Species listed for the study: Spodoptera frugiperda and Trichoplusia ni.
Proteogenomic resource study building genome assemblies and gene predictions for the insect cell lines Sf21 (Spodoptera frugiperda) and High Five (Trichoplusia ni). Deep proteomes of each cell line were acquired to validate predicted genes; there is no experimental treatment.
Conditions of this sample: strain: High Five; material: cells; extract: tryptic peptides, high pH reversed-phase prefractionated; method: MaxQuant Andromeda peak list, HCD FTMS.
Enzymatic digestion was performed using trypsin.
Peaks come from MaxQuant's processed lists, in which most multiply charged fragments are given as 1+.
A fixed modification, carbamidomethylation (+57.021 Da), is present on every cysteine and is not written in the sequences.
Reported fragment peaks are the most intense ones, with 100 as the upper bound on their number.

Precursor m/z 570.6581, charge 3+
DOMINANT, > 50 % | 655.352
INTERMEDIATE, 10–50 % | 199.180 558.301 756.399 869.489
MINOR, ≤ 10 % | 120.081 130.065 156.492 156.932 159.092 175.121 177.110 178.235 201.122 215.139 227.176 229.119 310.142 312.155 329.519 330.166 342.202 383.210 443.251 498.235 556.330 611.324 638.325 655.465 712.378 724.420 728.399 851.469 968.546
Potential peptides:
- LIDLTWVLTPPTNAR	almost certain
PTMs: none; Elemental formula: C79H128N20O22; Mass error: +0.7 ppm; Bonds covered: 9 of 14; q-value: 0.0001; Observed mass: 1708.952 Da; Stretches of unproven order: L4-T5, P11-A14
Interpreted peaks: Imm-W 159.092; y1 175.121; a2 199.180; internal ID-CO 201.122; internal LT 215.139; b2 227.176; internal ID 229.119; internal DLT-H2O 312.155; internal DLT 330.166; b3 342.202; internal IDLT 443.251; b5 556.330; y5 558.301; y6-NH3 638.325; y6 655.352; y7 756.399; y8-H2O 851.469; y8 869.489; y9 968.546